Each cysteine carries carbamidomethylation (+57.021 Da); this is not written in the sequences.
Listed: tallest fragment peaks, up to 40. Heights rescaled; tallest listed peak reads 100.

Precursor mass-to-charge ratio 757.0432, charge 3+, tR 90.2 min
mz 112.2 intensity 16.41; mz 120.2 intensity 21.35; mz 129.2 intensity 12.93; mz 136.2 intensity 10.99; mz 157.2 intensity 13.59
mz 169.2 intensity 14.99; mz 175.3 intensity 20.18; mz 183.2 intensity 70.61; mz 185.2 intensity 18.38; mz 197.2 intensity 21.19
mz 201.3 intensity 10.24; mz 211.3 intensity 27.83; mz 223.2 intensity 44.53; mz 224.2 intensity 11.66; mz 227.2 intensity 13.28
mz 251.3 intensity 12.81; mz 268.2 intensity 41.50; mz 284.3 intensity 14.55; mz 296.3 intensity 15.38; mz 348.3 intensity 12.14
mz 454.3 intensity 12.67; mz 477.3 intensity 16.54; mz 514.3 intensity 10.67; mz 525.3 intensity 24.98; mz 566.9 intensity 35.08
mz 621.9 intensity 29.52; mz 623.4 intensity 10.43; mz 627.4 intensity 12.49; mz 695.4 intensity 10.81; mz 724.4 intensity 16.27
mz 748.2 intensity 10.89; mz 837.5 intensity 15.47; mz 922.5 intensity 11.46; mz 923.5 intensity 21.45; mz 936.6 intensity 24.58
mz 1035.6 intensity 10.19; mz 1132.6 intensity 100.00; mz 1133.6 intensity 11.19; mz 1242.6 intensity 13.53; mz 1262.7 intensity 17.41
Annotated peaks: y1 175.3, y4 514.3, y5 627.4, y11 1242.6, y11++ 621.9, y12++ 695.4, b2 211.3, b4 454.3, b5 525.3, y1-H2O 157.2, a2 183.2, immonium F 120.2
Suggested sequence: [Delta:H(2)C(2)]-ALENALLEFPGCAMVISHDR (prob. 0.35)
Observed mass: 2268.108 Da

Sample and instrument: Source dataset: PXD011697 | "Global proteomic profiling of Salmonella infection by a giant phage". The sample under study is from Salmonella phage SPN3US. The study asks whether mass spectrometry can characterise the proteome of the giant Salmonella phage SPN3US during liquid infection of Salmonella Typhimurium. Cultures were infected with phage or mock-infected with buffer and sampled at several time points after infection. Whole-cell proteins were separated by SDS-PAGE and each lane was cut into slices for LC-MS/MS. Sample details: material: cells; medium: M9CA medium with glucose. The proteins underwent trypsin digestion. The measurements were made on Orbitrap Fusion Lumos. Expect fragment mass errors of up to 0.5 m/z.